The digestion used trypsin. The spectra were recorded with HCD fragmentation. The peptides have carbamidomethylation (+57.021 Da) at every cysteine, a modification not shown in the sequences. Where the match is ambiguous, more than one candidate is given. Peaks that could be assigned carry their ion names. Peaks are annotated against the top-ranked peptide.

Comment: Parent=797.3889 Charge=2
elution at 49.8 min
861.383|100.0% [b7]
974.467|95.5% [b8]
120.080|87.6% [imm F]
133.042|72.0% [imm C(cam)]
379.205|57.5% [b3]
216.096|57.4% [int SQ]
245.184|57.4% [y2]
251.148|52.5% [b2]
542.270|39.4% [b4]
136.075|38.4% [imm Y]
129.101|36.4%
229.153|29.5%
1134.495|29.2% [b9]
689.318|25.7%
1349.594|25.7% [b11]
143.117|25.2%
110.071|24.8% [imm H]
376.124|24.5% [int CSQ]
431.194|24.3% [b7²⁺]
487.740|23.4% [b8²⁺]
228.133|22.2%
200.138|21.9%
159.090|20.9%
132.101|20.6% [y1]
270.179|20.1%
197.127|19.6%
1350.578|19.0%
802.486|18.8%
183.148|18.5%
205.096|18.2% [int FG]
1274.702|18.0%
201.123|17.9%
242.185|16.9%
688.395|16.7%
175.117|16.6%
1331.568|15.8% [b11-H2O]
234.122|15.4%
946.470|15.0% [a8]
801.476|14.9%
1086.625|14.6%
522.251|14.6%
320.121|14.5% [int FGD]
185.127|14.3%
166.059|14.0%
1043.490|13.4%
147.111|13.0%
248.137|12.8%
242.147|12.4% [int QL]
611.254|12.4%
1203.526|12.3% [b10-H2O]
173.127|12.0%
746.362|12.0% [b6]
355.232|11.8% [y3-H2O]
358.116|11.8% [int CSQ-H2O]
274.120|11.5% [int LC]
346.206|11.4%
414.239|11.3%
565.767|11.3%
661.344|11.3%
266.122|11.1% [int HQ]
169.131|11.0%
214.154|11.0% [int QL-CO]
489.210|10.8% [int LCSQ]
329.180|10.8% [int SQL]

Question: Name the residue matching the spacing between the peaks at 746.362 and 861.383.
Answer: The spacing comes out at 115.021. That corresponds to aspartate (D), residue mass 115.027.

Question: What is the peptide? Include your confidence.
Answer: IHQYFGDLCSQLL
Reliability: firm, 99%